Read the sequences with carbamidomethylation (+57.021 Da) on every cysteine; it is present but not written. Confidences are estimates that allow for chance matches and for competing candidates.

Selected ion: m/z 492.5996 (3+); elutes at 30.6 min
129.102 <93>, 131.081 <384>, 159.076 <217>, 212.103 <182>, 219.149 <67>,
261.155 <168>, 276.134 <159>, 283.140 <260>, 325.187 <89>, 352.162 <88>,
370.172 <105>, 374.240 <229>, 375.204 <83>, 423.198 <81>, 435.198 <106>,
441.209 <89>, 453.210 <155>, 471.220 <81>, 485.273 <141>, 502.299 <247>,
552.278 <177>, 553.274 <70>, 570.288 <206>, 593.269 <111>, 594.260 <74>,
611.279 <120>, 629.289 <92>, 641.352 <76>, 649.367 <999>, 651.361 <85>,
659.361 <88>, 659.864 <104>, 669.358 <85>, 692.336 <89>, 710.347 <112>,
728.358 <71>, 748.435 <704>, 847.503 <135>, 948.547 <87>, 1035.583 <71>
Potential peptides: {"SAPNASTVVFQLNK": "secure"}
Theoretical neutral mass: 1474.7780 Da; Bonds covered: 10 of 13; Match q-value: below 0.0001; Protein: Periplasmic oligopeptide-binding protein (oppA, A0A0D8FXN5); Observed mass: 1474.777 Da; Cleavage: one end was not made by the enzyme; Order not shown by the fragments: S1-A2, P3-N4, N13-K14
Fragment ions: y1-18 129.102 | y2(2+) 131.081 | b2 159.076 | int PN 212.103 | y2 261.155 | int FQ 276.134 | int APN 283.140 | y5(2+) 325.187 | b4-18 352.162 | b4 370.172 | y3 374.240 | int VFQ 375.204 | b5-18 423.198 | b5 441.209 | int PNAST 471.220 | y4-17 485.273 | y4 502.299 | int PNASTV 570.288 | b7-18 611.279 | b7 629.289 | y5 649.367 | y12(2+) 659.361 | y12(2+) isotope 659.864 | b8-18 710.347 | b8 728.358 | y6 748.435 | y7 847.503 | y8 948.547 | y9 1035.583

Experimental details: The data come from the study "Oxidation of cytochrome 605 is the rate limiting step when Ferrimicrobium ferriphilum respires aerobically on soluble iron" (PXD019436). The origin of the sample is Ferrimicrobium acidiphilum DSM 19497. Sample details: strain: DSM 19497; material: cells. enzyme=trypsin. Which instrument and fragmentation? Orbitrap Fusion and HCD.